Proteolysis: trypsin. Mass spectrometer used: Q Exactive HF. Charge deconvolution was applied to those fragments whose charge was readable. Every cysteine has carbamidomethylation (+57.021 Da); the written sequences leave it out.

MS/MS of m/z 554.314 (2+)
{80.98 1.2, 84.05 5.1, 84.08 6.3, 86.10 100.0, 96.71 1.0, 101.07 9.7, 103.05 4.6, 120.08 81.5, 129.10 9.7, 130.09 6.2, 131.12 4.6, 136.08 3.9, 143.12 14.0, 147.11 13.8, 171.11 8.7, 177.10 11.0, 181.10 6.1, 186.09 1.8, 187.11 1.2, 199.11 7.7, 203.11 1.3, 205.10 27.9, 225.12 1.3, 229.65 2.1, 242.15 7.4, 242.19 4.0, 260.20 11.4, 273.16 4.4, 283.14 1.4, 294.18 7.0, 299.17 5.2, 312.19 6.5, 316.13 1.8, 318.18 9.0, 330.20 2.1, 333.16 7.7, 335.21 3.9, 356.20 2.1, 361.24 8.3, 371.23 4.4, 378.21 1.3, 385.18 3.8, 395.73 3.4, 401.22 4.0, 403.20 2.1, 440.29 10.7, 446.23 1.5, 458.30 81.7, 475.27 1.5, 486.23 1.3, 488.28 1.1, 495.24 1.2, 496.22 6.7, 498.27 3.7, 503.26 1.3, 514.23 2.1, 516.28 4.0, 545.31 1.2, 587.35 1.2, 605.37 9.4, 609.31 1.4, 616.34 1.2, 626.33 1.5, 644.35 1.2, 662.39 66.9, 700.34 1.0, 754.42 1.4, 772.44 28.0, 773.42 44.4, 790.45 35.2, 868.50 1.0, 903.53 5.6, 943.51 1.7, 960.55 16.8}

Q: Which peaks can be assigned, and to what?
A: 147.11 -> y1, 260.20 -> y2, 361.24 -> y3, 458.30 -> y4, 605.37 -> y5, 662.39 -> y6, 790.45 -> y7, 395.73 -> y7++, 903.53 -> y8, 960.55 -> y9, 205.10 -> b2, 318.18 -> b3, 446.23 -> b4, 503.26 -> b5, 129.10 -> y1-H2O, 130.09 -> y1-NH3, 242.19 -> y2-H2O, 440.29 -> y4-H2O, 587.35 -> y5-H2O, 294.18 -> y5-H2O++, 772.44 -> y7-H2O, 773.42 -> y7-NH3, 486.23 -> b5-NH3, 943.51 -> b9-H2O, 177.10 -> a2, 475.27 -> a5, 545.31 -> parent-H2O++, 143.12 -> internal GI-CO, 171.11 -> internal GI, 181.10 -> internal PT-H2O, 186.09 -> internal QG, 199.11 -> internal PT, 242.15 -> internal IQ, 299.17 -> internal GIQ, 312.19 -> internal PTL, 333.16 -> internal QGF, 403.20 -> internal GFPT, 84.05 -> Q-NH3 immonium, 84.08 -> K-NH3 immonium, 86.10 -> L/I immonium, 101.07 -> Q immonium, 120.08 -> F immonium

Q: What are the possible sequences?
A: FGIQGFPTLK, probability 99%

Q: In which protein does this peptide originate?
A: protein disulfide-isomerase (BJF96_g9513, A0A2J8DXY0), residues 99 to 108 (other genes whose proteins hold it: 2).

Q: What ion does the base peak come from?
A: The ion L/I immonium accounts for m/z 86.10: the immonium ion of leucine or isoleucine.

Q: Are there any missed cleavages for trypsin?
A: No missed sites.